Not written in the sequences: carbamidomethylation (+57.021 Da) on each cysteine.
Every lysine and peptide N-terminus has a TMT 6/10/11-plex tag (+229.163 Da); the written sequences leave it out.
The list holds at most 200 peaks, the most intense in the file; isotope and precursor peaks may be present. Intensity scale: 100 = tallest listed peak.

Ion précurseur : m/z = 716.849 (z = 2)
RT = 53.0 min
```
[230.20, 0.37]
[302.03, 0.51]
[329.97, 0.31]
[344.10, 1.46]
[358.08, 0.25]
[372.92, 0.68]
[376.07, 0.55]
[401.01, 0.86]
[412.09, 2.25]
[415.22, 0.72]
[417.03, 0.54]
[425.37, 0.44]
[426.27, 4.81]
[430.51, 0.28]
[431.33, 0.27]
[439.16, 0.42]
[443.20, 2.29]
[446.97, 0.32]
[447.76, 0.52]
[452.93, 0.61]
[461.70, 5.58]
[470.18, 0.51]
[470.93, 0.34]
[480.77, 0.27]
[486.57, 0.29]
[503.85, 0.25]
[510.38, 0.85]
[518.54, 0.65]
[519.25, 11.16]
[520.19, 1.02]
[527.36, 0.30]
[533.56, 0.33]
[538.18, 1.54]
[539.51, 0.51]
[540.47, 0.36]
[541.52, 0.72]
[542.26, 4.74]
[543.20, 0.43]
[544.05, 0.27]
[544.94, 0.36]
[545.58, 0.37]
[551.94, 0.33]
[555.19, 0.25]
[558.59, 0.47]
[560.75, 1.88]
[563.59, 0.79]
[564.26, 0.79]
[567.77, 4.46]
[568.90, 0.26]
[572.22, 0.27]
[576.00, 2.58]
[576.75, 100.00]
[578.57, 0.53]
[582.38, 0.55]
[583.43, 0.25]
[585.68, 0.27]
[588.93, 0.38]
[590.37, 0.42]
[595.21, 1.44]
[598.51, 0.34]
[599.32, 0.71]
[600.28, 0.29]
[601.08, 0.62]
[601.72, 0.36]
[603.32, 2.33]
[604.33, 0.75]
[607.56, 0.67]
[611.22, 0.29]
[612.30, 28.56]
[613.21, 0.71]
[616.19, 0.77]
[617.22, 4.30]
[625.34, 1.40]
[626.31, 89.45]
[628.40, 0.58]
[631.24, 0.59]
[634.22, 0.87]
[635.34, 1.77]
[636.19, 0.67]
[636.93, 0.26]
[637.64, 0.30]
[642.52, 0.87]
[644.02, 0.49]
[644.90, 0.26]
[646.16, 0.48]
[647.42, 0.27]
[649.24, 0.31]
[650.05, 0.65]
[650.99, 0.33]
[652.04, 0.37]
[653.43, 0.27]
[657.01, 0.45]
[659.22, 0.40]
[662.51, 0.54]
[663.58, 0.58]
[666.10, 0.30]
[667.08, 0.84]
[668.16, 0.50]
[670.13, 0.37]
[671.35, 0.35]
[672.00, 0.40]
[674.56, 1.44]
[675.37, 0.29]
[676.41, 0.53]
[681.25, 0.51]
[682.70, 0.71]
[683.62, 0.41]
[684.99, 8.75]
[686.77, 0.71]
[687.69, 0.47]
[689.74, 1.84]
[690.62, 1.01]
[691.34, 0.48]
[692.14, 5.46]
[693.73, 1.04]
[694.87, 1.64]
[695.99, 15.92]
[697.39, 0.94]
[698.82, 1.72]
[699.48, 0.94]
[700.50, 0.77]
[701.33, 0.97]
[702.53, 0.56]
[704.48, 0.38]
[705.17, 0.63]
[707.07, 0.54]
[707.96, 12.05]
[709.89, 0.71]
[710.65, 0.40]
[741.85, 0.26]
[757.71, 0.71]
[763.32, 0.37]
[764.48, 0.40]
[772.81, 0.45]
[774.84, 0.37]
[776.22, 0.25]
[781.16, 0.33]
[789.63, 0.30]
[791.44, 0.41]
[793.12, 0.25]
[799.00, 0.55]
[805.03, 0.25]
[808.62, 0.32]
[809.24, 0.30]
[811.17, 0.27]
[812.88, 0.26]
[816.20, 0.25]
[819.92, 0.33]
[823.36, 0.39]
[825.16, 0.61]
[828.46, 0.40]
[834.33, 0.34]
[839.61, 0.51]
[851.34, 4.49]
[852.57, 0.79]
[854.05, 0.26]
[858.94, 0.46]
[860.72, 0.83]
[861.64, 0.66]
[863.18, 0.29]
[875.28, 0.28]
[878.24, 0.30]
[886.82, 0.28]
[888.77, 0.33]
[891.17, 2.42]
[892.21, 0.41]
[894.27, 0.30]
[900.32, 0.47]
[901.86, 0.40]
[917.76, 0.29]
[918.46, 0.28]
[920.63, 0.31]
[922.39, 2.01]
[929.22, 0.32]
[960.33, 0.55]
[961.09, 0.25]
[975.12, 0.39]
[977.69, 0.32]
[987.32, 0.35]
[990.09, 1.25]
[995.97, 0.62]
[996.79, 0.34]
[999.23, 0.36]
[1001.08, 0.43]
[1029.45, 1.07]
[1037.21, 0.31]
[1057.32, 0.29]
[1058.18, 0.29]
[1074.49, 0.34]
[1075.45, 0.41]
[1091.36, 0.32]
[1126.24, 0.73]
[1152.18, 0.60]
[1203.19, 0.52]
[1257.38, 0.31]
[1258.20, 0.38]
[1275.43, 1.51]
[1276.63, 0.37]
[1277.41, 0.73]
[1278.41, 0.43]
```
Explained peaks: 891.17 = y8 | 443.20 = b2 +NV | 542.26 = b3 +V | 851.34 = b6 +GDH | 922.39 = b7 +A | 461.70 = b7++ | 519.25 = b8++ +D | 576.75 = b9++ +D | 626.31 = b10++ +V | 426.27 = b2-NH3 | 567.77 = b9-H2O++ | 617.22 = b10-H2O++ | 707.96 = precursor-H2O++ | 543.20 = b3 M+1 | 892.21 = y8 M+1
Call: NVVGDHADDVY
Est. probability: 99%
Mods: only the fixed ones; Theoretical neutral mass: 1431.6833 Da; Share of listed intensity explained: 60%; Backbone bonds with an ion: 7 of 10; Protein: Carboxylesterase 1F (Ces1f, Q91WU0); Position in protein: 461-471

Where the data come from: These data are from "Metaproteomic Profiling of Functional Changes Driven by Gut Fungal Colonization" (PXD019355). Sampled organism(s): Mus musculus. Experimental condition: material: jejunal tissue. The proteins had been digested by trypsin. The instrument in this experiment was Orbitrap Fusion Lumos; ions were fragmented by CID. Fragment masses are of low resolution, good to about 0.5 m/z.